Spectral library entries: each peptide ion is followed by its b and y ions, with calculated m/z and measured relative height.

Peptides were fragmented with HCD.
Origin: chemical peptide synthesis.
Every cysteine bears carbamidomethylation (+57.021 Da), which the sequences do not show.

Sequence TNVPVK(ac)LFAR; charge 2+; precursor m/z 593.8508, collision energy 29
(872.535,1000) y7
(216.098,750) b2
(436.771,440) y7^2
(315.166,120) b3
(486.305,80) y8^2
(971.604,80) y8
(676.414,70) y5
(775.482,60) y6
(506.309,40) y4
(393.224,30) y3
(175.119,20) y1
(246.156,20) y2

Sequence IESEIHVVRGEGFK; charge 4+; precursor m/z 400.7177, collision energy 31
(514.785,1000) y9^2
(446.256,380) y8^2
(571.327,330) y10^2
(147.113,210) y1
(453.246,200) y12^3
(343.526,160) y9^3
(891.505,160) y8
(679.365,150) y12^2
(792.436,140) y7
(396.722,130) y7^2
(243.134,110) b2
(635.849,110) y11^2
(381.221,90) y10^3
(351.203,70) y3
(537.267,40) y5
(294.181,30) y2
(347.188,30) y6^2
(693.368,30) y6
(1028.564,30) y9
(330.166,20) b3
(454.248,20) b8^2
(485.253,20) b13^3

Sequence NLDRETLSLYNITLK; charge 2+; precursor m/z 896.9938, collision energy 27
(361.245,1000) y3
(1042.553,990) b9
(725.917,870) y12^2
(260.197,830) y2
(1319.659,830) b11
(1205.616,790) b10
(660.333,730) b11^2
(147.113,710) y1
(767.399,660) b13^2
(1432.743,640) b12
(1533.791,590) b13
(716.875,550) b12^2
(842.437,520) b7
(603.312,360) b10^2
(1646.875,350) b14
(588.372,280) y5
(929.469,270) b8
(474.329,250) y4
(751.435,220) y6
(951.551,210) y8
(228.134,170) b2
(521.780,170) b9^2
(628.305,100) b5
(1165.683,100) y10
(499.262,90) b4
(729.353,90) b6
(783.430,80) y13^2
(823.941,80) b14^2
(1294.725,80) y11
(465.238,60) b8^2
(839.972,60) y14^2
(1064.635,50) y9

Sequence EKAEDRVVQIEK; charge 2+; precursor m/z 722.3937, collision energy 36
(147.113,1000) y1
(1055.548,720) b9
(258.145,660) b2
(1186.643,500) y10
(276.155,380) y2
(927.489,370) b8
(1168.632,210) b10
(528.278,180) b9^2
(1297.675,120) b11

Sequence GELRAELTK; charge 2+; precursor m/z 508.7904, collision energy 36
(656.336,1000) b6
(769.420,520) b7
(147.113,450) y1
(248.160,320) y2
(415.758,190) y7^2
(870.468,170) b8
(456.257,110) b4
(187.071,80) b2
(361.245,70) y3
(527.294,60) b5
(561.324,40) y5
(830.509,40) y7
(328.672,30) b6^2
(435.738,30) b8^2
(300.155,20) b3
(717.425,20) y6
(480.280,10) y8^2
(490.287,10) y4

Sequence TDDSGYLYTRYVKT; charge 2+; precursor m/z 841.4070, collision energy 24
(248.160,1000) y2
(733.370,800) y12^2
(1434.654,800) b12
(675.856,600) y11^2
(930.504,600) y7
(767.441,400) y6
(790.883,400) y13^2
(1043.588,400) y8
(332.109,200) b3
(586.765,200) b10^2
(639.226,200) b6

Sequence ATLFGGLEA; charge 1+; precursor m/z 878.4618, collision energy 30
(547.287,1000) b6
(286.176,737) b3
(660.372,737) b7
(219.098,631) y2
(593.293,526) y6
(173.092,421) b2
(789.414,211) b8

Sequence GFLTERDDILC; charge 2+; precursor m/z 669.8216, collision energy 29
(179.048,1000) y1
(1160.595,660) b10
(1047.510,640) b9
(934.427,510) b8
(292.133,430) y2
(1021.462,280) y8
(205.097,110) b2
(1134.546,110) y9
(920.414,100) y7
(791.372,40) y6
(318.181,20) b3
(819.400,10) b7

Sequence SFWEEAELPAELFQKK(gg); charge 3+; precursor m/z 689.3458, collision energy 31
(1074.594,1000) y8
(537.801,840) y8^2
(664.378,470) y4
(235.108,270) b2
(777.462,250) y5
(389.251,180) y2
(517.309,180) y3
(906.504,180) y6
(594.343,160) y9^2
(977.541,160) y7
(421.187,120) b3
(916.465,120) y14^2
(879.352,110) b7
(1187.678,110) y9
(550.230,80) b4
(758.904,70) y12^2
(823.425,70) y13^2
(992.436,60) b8
(694.383,50) y11^2
(679.272,40) b5
(1316.721,40) y10
(332.692,30) y4^2
(1387.758,30) y11
(453.756,20) y6^2
(658.864,20) y10^2
(1516.801,20) y12
(261.156,10) y1

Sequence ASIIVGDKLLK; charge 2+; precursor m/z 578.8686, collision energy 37
(772.493,1000) y7
(673.424,836) y6
(272.160,642) b3
(885.577,478) y8
(501.376,328) y4
(147.113,224) y1
(373.281,209) y3
(159.076,179) b2
(260.197,179) y2
(385.245,179) b4
(386.750,104) y7^2
(443.292,104) y8^2
(616.403,75) y5
(897.540,45) b9
(998.661,45) y9
(484.313,30) b5
(499.834,30) y9^2
(543.350,30) y10^2

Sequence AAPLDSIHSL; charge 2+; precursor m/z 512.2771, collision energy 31
(441.240,1000) y8^2
(671.336,500) y6
(784.420,360) y7
(356.193,290) y3
(881.473,210) y8
(110.071,160) imm H
(143.081,160) b2
(219.134,110) y2
(132.102,70) y1
(556.309,70) y5
(240.134,50) b3
(476.759,30) y9^2

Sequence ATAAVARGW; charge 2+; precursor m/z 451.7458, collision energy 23
(730.399,1000) y7
(588.325,720) y5
(659.362,680) y6
(489.257,670) y4
(173.092,420) b2
(315.166,270) b4
(365.703,170) y7^2
(244.129,110) b3
(414.235,110) b5
(416.227,90) y8^2
(418.220,70) y3
(294.666,60) y5^2
(262.119,50) y2
(641.373,50) b7
(205.097,40) y1
(698.394,40) b8
(831.447,30) y8
(330.185,20) y6^2
(485.272,10) b6

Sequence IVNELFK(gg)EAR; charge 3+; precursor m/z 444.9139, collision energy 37
(764.405,1000) y5
(617.337,670) y4
(877.489,650) y6
(246.156,600) y2
(375.199,480) y3
(1006.532,320) y7
(175.119,300) y1
(213.160,190) b2
(456.245,100) b4
(382.706,90) y5^2
(1120.575,70) y8
(327.203,60) b3
(503.769,30) y7^2
(309.172,20) y4^2